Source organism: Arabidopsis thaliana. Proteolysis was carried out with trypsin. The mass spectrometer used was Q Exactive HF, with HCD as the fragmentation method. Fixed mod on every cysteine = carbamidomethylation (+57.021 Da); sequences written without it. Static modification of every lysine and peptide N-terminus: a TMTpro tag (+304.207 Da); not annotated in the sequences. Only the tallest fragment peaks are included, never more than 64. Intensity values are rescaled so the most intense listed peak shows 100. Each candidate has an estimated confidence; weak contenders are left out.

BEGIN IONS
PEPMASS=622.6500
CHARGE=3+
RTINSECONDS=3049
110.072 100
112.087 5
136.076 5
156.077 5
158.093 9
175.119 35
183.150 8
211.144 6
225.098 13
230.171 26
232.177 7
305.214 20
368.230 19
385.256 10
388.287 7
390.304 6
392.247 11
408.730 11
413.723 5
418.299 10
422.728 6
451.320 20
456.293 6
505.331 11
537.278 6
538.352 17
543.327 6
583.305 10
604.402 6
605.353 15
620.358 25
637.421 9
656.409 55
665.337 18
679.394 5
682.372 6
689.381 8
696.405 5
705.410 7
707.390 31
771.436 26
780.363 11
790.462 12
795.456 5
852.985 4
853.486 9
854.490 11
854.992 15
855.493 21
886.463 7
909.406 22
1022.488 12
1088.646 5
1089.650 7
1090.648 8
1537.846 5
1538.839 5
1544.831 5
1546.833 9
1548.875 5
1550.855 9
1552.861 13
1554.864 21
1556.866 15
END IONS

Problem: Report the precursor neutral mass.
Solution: Using (m/z − 1.00728) × 3, the mass is 1864.928 Da.

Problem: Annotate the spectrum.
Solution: [(110.072, "immonium H"), (175.119, "y1"), (707.390, "b4"), (620.358, "b3"), (909.406, "y8"), (305.214, "tag ion"), (665.337, "y6"), (1022.488, "y9"), (780.363, "y7"), (505.331, "b2"), (392.247, "b1"), (158.093, "y1-NH3"), (689.381, "b4-H2O"), (422.728, "b5++"), (537.278, "y5"), (112.087, "immonium R-NH3"), (679.394, "a4"), (413.723, "b5-H2O++")]

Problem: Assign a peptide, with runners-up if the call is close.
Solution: SLDSHIEDQFASGR - 99%

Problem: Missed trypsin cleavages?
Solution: Count: 0.

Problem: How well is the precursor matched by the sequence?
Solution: The theoretical value, m/z 622.6486, yields a relative error of +2.2 ppm.

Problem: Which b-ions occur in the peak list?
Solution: b1, b2, b3, b4 and b5.

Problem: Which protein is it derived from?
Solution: Small ribosomal subunit protein eS8z (RPS8A, Q93VG5), residues 168 to 181 (other genes whose proteins hold it: 1).